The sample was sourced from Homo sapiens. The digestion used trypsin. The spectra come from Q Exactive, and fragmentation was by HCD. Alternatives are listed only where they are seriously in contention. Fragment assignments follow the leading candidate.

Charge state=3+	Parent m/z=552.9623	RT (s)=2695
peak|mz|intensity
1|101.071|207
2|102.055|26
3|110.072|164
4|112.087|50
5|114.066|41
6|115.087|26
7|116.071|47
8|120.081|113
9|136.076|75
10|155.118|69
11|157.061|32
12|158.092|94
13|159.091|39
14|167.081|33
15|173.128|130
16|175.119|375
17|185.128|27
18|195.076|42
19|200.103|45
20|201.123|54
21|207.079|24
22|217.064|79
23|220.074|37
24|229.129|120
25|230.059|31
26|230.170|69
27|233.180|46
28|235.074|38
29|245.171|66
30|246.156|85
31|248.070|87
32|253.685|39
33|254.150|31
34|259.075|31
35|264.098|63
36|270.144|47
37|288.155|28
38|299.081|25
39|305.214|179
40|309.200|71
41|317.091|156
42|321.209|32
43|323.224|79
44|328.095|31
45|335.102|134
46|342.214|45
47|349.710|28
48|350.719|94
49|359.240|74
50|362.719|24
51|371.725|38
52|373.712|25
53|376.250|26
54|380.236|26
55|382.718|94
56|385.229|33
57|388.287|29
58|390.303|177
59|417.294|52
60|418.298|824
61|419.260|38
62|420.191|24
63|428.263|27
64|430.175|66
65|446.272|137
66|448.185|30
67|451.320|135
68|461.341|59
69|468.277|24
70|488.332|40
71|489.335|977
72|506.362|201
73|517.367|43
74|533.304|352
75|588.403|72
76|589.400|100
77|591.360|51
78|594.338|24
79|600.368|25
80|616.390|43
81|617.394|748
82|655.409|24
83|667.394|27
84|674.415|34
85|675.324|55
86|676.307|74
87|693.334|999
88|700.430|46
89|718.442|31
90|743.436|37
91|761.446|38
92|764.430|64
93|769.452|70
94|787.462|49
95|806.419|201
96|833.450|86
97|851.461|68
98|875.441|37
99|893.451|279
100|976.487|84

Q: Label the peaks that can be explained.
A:
175.119 y1
246.156 y2
359.240 y3
446.272 y4
533.304 y5
693.334 y6
806.419 y7
893.451 y8
418.298 b1
489.335 b2
617.394 b3
764.430 b4
851.461 b5
158.092 y1-NH3
229.129 y2-NH3
342.214 y3-NH3
428.263 y4-H2O
675.324 y6-H2O
676.307 y6-NH3
875.441 y8-H2O
976.487 y9-CH4SO
600.368 b3-NH3
700.430 b4-CH4SO
787.462 b5-CH4SO
833.450 b5-H2O
390.303 a1
461.341 a2
589.400 a3
173.128 SI-CO internal
185.128 LA internal
200.103 AQ internal
201.123 SI internal
207.079 M[+15.9949]S-CO internal
217.064 M[+15.9949]S-H2O internal
220.074 C[+57.0215]S-CO internal
230.059 C[+57.0215]S-H2O internal
235.074 M[+15.9949]S internal
248.070 C[+57.0215]S internal
270.144 SSL-H2O internal
288.155 SSL internal
317.091 C[+57.0215]SS-H2O internal
335.102 C[+57.0215]SS internal
448.185 SIC[+57.0215]S internal
101.071 Imm-Q
112.087 Imm-R-NH3
305.214 intact tag

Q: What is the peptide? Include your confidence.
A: [+304.2071]-LAQM[+15.9949]SIC[+57.0215]SSLAR
Probability correct: 0.99

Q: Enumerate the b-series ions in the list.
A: b1, b2, b3, b4 and b5.

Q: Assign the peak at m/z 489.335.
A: m/z 489.335 = b2; the first 2 residues (LA), charge 1+.